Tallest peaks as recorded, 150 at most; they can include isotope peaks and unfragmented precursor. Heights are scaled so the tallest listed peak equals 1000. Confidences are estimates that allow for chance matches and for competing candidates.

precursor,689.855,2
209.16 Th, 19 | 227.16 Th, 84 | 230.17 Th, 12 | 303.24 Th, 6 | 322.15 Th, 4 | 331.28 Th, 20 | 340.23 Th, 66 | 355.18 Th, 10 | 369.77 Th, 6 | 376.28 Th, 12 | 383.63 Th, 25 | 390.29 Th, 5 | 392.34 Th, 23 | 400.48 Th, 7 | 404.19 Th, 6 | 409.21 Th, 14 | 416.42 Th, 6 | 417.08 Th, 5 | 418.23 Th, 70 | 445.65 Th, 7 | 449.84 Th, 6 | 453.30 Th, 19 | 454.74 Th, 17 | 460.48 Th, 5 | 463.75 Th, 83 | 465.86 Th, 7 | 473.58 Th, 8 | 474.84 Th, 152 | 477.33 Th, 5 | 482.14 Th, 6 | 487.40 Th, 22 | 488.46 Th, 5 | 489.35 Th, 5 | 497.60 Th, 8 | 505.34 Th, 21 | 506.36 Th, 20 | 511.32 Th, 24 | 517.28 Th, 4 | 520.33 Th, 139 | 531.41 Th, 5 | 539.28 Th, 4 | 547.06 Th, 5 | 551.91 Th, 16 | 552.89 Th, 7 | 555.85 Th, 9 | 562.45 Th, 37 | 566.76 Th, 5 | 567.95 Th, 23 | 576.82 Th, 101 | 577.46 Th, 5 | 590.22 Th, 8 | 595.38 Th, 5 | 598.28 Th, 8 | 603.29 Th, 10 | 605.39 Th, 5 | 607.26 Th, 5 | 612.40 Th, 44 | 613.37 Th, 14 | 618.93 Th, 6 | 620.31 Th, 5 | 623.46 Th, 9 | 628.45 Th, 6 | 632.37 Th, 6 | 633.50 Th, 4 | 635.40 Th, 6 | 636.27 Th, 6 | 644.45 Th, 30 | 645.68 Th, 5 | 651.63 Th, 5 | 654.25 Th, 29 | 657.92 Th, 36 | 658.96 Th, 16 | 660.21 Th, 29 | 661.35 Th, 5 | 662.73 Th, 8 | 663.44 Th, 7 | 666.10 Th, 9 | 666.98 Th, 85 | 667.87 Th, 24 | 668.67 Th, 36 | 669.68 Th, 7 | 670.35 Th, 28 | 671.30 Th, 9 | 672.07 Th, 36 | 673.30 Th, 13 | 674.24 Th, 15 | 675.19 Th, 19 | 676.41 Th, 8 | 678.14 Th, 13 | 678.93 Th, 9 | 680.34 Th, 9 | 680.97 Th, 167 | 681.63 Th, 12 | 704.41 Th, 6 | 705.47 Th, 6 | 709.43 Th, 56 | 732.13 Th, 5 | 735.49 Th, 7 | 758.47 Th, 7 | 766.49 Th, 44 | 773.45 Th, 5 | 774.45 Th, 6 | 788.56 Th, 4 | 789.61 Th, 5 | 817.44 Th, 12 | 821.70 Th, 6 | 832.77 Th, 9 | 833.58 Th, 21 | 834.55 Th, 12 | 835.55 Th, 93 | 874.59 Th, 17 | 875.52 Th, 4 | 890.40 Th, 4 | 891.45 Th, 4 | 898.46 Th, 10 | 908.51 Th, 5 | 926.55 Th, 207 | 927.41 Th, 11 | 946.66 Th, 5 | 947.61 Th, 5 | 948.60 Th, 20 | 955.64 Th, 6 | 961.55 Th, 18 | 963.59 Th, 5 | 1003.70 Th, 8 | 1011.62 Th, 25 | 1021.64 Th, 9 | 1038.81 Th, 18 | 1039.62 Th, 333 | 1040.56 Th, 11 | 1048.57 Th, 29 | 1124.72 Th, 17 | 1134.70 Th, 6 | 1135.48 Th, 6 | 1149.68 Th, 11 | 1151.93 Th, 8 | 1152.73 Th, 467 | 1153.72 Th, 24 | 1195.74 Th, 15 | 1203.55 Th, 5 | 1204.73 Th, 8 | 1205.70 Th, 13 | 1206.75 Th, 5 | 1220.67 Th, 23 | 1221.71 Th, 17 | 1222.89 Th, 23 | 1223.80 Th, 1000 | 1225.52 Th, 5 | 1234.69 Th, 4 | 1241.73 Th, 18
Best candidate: [+229.1629]-TSSGFGC[+57.0215]ILAH (prob. 99%)
PTMs: a TMT 6/10/11-plex tag on the N-terminus and carbamidomethylation on C7 | Share of listed intensity explained: 57% | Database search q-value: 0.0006 | Observed mass: 1377.695 Da | Order taken from the database: none
Fragment annotation: y2 = 227.16, y3 = 340.23, b2 = 418.23, b3-H2O = 487.40, b3-H2O M+1 = 488.46, b3 = 505.34, b4 = 562.45, y6 = 670.35, y6 M+1 = 671.30, prec-H2O 2+ = 680.97, b5 = 709.43, b6 = 766.49, b7 = 926.55, b7 M+1 = 927.41, a8 = 1011.62, b8 = 1039.62, b8 M+1 = 1040.56, y10 = 1048.57, b9 = 1152.73, b9 M+1 = 1153.72, b10 = 1223.80

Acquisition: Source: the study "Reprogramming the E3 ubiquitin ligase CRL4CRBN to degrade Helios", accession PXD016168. Species sampled: Homo sapiens. Digestion of the proteins employed trypsin. These are CID spectra acquired on Orbitrap Fusion Lumos. Fragment tolerance: 0.5 m/z.